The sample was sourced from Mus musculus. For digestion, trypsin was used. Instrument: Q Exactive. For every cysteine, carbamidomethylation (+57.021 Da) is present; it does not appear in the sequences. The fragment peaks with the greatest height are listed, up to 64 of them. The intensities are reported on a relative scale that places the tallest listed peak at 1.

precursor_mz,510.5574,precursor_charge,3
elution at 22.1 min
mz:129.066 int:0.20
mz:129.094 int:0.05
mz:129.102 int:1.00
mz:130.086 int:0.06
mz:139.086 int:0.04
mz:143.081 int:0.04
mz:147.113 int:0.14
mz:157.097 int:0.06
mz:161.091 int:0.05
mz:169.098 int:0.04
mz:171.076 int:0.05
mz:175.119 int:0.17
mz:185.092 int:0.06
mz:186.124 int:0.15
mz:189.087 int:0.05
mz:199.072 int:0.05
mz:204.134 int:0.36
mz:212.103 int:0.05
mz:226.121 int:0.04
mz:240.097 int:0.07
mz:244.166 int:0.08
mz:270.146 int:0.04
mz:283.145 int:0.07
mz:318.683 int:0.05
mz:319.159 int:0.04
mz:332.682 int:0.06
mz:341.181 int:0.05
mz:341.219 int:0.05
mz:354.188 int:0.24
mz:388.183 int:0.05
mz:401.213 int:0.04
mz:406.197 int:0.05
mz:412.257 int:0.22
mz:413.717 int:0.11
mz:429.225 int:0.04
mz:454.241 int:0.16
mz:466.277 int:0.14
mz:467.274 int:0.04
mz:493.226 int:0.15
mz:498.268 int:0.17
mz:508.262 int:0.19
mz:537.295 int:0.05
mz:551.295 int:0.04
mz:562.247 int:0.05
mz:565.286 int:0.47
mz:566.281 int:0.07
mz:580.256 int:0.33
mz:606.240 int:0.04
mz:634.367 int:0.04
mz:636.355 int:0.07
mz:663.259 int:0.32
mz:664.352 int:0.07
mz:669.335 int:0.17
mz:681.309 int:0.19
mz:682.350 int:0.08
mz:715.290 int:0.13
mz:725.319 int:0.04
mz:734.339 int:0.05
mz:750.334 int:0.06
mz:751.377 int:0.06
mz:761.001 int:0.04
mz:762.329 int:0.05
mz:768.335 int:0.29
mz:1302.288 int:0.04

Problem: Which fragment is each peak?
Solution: 129.102 (y1-H2O); 130.086 (y1-NH3); 147.113 (y1); 157.097 (int GV); 161.091 (int ST-CO); 171.076 (int ST-H2O); 186.124 (y2-H2O); 189.087 (int ST); 204.134 (y2); 212.103 (int PGG); 226.121 (b5-H3PO4^2+); 283.145 (b7-H3PO4^2+); 319.159 (y3); 332.682 (b8-H3PO4^2+); 354.188 (b4-H3PO4); 388.183 (y4-H2O); 406.197 (y4); 493.226 (y5); 508.262 (b6-H3PO4); 562.247 (y6-H2O); 565.286 (b7-H3PO4); 580.256 (y6); 606.240 (b6); 663.259 (b7); 664.352 (b8-H3PO4); 681.309 (y7); 734.339 (a8); 750.334 (y8-H2O); 751.377 (b9-H3PO4); 762.329 (b8); 768.335 (y8)

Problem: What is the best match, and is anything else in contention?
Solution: GRAS(ph)PGGVSTSSSDGK, 99%

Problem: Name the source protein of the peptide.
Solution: Atrophin-1 (Atn1, O35126), residues 31 to 46.

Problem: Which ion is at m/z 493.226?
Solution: For m/z 493.226, the assignment is y5: the last 5 residues (SSDGK), charge 1+.